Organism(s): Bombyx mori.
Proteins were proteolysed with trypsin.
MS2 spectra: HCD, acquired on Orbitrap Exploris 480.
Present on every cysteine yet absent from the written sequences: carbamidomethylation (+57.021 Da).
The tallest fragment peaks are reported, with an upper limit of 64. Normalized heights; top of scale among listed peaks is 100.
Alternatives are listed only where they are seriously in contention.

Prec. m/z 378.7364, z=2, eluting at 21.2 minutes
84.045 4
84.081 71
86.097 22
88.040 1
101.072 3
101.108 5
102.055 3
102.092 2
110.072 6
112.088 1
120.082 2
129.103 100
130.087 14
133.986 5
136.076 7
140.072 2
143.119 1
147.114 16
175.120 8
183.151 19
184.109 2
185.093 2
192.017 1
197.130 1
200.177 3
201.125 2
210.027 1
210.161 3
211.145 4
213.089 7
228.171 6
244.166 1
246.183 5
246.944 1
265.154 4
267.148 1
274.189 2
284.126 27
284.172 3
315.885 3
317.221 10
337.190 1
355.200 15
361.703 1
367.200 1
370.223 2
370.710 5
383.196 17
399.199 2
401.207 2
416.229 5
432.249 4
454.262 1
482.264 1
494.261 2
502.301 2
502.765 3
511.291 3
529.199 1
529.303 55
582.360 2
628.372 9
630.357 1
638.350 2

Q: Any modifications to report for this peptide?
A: Nope.

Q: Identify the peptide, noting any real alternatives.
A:
- KVPDAVK (99%)

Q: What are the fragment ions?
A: imm. K-NH3 (84.081), imm. D (88.040), a1 (101.108), y1-H2O (129.103), y1-NH3 (130.087), y1 (147.114), a2 (200.177), b2-H2O (210.161), b2-NH3 (211.145), b2 (228.171), y2 (246.183), y5++ (265.154), int PDA (284.126), y3 (317.221), p-NH3++ (370.223), int VPDA (383.196), y4 (432.249), b5-NH3 (494.261), b5 (511.291), y5 (529.303), y6 (628.372)

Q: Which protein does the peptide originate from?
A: Heat shock protein 22.6 (Hsp22.6, B9VTS8), residues 146 to 152; the same sequence is also encoded elsewhere (other genes: 3).

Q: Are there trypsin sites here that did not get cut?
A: Uncut after K1; total 1.

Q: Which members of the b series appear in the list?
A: b2 and b5.

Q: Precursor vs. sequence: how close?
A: Calculated m/z 378.7343 implies an error of +5.4 ppm.